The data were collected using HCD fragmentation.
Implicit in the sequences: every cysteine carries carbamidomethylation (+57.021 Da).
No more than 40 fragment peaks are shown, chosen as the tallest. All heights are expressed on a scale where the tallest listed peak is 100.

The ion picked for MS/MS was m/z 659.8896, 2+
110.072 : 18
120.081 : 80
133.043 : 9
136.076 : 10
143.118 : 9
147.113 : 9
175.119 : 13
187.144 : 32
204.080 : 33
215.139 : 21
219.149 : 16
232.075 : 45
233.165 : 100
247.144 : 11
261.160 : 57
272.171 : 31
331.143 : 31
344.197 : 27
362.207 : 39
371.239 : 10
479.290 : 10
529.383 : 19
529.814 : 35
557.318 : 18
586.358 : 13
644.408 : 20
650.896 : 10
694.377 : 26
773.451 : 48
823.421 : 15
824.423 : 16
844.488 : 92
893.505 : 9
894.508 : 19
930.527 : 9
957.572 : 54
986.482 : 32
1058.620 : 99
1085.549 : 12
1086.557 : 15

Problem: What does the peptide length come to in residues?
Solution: Number of residues: 11.

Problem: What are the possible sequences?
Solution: FLTLAEDILRK (firm)

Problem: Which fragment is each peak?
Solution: 120.081 [imm F], 147.113 [y1], 187.144 [int LT-CO], 215.139 [int LT], 233.165 [a2], 261.160 [b2], 344.197 [b3-H2O], 362.207 [b3], 479.290 [y8++], 529.383 [y4], 529.814 [y9++], 586.358 [y10++], 644.408 [y5], 773.451 [y6], 844.488 [y7], 957.572 [y8], 1058.620 [y9]

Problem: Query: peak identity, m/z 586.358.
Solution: Assignment for m/z 586.358: y10++, i.e. the last 10 residues (LTLAEDILRK), charge 2+.

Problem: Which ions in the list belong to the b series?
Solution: b2 and b3.